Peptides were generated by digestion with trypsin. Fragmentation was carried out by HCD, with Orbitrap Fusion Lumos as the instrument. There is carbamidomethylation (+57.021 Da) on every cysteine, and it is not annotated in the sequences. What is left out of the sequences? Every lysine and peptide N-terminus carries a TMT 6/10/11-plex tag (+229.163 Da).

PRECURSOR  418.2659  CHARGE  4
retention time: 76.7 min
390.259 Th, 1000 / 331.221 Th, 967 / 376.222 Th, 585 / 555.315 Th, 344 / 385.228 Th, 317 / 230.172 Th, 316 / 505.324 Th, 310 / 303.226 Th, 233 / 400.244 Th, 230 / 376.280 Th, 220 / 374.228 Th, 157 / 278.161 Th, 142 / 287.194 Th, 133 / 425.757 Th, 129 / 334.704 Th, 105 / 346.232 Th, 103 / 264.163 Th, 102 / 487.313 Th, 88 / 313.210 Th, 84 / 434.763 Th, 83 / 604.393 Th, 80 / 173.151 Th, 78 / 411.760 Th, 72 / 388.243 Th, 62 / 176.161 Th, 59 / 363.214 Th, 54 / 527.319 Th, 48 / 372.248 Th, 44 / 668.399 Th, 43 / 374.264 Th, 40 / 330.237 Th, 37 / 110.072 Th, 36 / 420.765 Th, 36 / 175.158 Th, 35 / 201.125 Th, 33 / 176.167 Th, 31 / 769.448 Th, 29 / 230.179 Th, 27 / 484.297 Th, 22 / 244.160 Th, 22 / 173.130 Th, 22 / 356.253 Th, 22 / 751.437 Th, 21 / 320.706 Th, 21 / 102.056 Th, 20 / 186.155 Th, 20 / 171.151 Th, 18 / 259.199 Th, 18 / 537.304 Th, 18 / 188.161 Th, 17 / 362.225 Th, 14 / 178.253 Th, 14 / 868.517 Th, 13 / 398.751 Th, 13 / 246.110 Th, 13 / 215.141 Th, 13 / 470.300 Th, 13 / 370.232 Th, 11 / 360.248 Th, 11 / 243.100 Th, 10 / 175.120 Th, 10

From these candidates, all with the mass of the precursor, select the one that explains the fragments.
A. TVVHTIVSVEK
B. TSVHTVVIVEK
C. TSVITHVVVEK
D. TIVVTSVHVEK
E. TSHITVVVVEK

The answer is TSHITVVVVEK, option E.

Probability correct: 99%
Peak labels:
- y1, 376.280
- y2, 505.324
- y3, 604.393
- b1, 331.221
- b3, 555.315
- b3²⁺, 278.161
- b4, 668.399
- b4²⁺, 334.704
- b5, 769.448
- b5²⁺, 385.228
- b6, 868.517
- b6²⁺, 434.763
- b7²⁺, 484.297
- y2-H2O, 487.313
- y2-H2O²⁺, 244.160
- b2-H2O, 400.244
- b3-H2O, 537.304
- b5-H2O, 751.437
- b5-H2O²⁺, 376.222
- b6-H2O²⁺, 425.757
- a1, 303.226
- a2, 390.259
- a3, 527.319
- internal-TV-CO, 173.130
- internal-TV, 201.125
- internal-IT, 215.141
- imm E, 102.056
- imm H, 110.072
- cleaved tag, 230.172